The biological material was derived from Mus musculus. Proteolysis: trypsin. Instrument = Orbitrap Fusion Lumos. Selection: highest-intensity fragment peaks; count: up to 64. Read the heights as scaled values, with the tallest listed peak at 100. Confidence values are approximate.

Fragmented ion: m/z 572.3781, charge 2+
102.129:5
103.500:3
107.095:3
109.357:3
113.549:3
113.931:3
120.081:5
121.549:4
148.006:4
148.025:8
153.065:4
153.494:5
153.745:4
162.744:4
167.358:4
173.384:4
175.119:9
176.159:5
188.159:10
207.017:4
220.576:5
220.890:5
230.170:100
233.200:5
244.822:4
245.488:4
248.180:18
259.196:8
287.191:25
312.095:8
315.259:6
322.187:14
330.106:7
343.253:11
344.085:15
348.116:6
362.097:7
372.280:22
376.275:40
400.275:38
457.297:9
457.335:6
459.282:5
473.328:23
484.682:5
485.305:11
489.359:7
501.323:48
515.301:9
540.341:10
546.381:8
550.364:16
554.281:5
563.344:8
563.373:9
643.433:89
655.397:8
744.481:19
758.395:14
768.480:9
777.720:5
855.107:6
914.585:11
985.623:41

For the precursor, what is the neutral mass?
1142.742 Da. Working: subtract the proton mass 1.00728 from the m/z, then multiply by 2.

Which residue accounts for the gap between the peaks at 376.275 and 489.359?
gap=113.084; residue=leucine or isoleucine (L/I); residue mass=113.084

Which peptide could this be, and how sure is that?
[TMT6plex]-GLTPGLK[TMT6plex]
ID confidence: almost certain

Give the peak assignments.
230.170: tag ion; 259.196: a1; 287.191: b1; 372.280: a2; 376.275: y1; 400.275: b2; 473.328: a3; 489.359: y2; 501.323: b3; 546.381: y3; 563.373: precursor-18^2; 643.433: y4; 655.397: b5; 744.481: y5; 768.480: b6

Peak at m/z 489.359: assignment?
The peak at m/z 489.359 belongs to y2, i.e. the last 2 residues (LK), charge 1+.

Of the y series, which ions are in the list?
y1, y2, y3, y4 and y5.